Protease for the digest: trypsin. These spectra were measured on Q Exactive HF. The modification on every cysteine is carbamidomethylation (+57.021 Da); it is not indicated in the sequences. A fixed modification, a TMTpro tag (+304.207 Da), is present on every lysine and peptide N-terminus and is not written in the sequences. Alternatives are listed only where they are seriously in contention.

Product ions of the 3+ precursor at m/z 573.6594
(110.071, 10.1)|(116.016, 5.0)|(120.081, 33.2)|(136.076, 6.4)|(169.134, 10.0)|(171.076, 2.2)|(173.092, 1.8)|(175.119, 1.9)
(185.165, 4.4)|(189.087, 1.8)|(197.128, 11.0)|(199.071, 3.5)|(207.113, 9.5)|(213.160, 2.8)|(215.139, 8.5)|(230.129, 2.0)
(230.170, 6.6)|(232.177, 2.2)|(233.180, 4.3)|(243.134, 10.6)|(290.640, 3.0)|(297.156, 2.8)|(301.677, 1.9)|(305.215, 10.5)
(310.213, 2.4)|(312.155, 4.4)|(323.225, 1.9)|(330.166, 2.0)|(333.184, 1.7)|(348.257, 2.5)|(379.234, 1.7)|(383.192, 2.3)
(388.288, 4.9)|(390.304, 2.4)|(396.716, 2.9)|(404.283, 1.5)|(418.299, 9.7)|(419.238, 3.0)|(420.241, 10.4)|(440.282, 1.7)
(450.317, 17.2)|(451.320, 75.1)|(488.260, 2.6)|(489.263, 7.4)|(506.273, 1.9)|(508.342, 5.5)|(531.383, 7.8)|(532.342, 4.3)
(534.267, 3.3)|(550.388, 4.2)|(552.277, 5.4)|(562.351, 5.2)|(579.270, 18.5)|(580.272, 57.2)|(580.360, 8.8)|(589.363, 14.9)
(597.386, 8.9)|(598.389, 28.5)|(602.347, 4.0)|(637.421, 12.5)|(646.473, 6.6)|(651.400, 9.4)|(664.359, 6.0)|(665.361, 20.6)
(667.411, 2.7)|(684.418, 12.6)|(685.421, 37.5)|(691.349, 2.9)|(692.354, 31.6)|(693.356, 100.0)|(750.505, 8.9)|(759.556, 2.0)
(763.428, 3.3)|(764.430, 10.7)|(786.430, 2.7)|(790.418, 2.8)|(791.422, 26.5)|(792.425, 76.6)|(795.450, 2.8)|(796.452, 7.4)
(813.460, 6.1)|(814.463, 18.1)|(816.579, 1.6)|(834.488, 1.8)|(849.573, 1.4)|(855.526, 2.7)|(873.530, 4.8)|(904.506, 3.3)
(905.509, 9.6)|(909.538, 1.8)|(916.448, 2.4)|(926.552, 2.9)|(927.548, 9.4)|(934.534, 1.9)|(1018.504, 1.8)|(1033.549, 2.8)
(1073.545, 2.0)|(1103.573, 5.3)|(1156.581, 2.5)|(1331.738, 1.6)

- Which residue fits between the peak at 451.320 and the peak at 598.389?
  Peak-to-peak difference 147.069; matches phenylalanine (F), residue mass 147.068.

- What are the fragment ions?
  y1 +K (451.320), y2 +F (598.389), y3 +S (685.421), y4 +E (814.463), y5 +L (927.548), b1 +D (420.241), b2 +C (580.272), b3 +L (693.356), b4 +V (792.425), b5 +L (905.509), y3-H2O (667.411), y4-H2O (796.452), y5-H2O (909.538), b7-H2O (1103.573), a2 (552.277), a3 (665.361), a4 (764.430), int. LV-CO (185.165), int. LV (213.160), int. LE-CO (215.139), int. LE (243.134), int. LES-H2O (312.155), int. LES (330.166), imm F (120.081), cleaved tag (305.215)

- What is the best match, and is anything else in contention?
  {"DCLVLESFK": "near certain, 99%"}

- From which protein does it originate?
  Phosphatidylinositol 4-phosphate 5-kinase type-1 gamma (Pip5k1c, Q5I6B8), residues 305 to 313.

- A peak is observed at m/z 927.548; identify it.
  At m/z 927.548: y5, corresponding to the last 5 residues (LESFK), charge 1+.